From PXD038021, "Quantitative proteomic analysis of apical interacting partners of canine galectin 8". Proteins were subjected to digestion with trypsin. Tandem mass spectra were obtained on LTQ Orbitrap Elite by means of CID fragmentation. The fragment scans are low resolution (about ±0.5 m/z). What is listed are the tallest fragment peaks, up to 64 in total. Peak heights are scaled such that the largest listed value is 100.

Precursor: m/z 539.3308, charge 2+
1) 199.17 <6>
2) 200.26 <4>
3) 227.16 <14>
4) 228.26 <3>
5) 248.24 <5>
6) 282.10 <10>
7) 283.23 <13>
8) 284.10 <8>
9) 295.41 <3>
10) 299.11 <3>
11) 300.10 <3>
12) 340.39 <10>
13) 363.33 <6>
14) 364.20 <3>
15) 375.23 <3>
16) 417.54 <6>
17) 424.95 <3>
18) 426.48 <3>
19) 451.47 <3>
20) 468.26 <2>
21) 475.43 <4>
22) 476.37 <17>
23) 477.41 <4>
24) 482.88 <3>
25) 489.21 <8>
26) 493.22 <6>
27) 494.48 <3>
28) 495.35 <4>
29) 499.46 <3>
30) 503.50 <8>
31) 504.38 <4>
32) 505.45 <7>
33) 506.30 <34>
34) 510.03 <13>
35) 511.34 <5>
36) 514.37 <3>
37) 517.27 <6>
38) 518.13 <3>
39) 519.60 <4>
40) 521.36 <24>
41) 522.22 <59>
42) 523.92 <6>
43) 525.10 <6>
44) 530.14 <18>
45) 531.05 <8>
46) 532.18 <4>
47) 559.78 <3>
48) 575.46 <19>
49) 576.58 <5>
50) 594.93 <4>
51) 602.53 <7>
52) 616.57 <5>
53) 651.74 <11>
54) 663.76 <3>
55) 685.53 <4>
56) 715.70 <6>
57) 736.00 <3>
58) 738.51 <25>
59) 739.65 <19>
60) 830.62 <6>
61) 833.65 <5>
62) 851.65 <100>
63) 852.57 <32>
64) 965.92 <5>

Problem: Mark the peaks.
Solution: 248.24 y2 +TK | 363.33 y3 +D | 476.37 y4 +I | 575.46 y5 +V | 738.51 y6 +Y | 851.65 y7 +L | 482.88 y8^2+ +L | 227.16 b2 +IL | 340.39 b3 +L | 503.50 b4 +Y | 602.53 b5 +V | 715.70 b6 +I | 830.62 b7 +D | 833.65 y7-H2O | 475.43 a4 | 477.41 y4 13C | 576.58 y5 13C | 852.57 y7 13C

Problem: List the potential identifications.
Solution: ILLYVIDTK
Confidence in the match: 0.99
Not ruled out: none close

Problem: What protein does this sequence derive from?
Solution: Carcinoembryonic antigen-related cell adhesion molecule 23 (CEACAM23, A0A8C0M8H7), residues 79 to 87; it is shared, with other genes numbering 4.

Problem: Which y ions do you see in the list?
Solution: y2, y3, y4, y5, y6, y7 and y8.

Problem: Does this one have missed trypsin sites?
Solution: It has none.